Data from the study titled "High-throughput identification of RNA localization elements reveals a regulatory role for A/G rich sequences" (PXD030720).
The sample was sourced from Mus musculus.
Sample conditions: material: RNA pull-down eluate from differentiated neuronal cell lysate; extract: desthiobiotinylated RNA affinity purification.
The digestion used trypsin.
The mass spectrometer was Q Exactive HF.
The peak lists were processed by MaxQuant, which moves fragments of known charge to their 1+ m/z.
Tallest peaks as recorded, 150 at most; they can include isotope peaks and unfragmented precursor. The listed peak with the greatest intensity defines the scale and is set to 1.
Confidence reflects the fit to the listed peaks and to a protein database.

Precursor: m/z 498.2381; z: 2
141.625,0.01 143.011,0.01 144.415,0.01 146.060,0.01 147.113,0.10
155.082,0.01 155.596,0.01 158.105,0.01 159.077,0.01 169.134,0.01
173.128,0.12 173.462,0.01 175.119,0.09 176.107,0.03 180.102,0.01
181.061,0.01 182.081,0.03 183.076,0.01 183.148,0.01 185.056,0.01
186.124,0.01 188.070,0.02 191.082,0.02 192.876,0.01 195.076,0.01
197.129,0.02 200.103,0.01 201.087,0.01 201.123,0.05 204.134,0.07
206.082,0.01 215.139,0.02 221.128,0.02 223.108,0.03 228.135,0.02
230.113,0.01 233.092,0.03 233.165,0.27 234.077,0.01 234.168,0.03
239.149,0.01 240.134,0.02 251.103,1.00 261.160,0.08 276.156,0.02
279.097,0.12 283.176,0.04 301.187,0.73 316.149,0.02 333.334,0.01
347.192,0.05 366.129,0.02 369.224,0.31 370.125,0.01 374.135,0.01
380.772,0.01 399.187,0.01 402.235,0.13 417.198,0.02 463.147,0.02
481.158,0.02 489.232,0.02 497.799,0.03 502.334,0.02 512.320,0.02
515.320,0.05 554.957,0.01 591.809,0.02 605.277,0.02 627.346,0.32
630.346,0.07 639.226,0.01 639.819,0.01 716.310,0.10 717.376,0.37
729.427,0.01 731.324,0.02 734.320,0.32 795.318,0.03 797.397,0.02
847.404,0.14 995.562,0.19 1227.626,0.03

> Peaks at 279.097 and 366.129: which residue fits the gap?
Measured gap 87.032 versus residue mass 87.032: a match to serine (S).

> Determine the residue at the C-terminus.
That is lysine (K).

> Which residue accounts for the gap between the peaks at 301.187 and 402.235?
The residue matching the gap of 101.048 is threonine (T), residue mass 101.048.

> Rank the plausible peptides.
DYSDITPGK
Chance of being right: 99%

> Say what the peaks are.
m/z 147.113: y1
m/z 204.134: y2
m/z 301.187: y3
m/z 402.235: y4
m/z 515.320: y5
m/z 630.346: y6
m/z 717.376: y7
m/z 279.097: b2
m/z 366.129: b3
m/z 481.158: b4
m/z 186.124: y2-H2O
m/z 283.176: y3-H2O
m/z 463.147: b4-H2O
m/z 251.103: a2
m/z 489.232: parent-H2O²⁺
m/z 155.082: int. PG
m/z 197.129: int. IT-H2O
m/z 215.139: int. IT
m/z 316.149: int. SDI
m/z 417.198: int. SDIT

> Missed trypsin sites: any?
No, none.

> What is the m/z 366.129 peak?
m/z 366.129 is identified as b3, representing the first 3 residues (DYS), charge 1+.

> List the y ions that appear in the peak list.
y1, y2, y3, y4, y5, y6 and y7.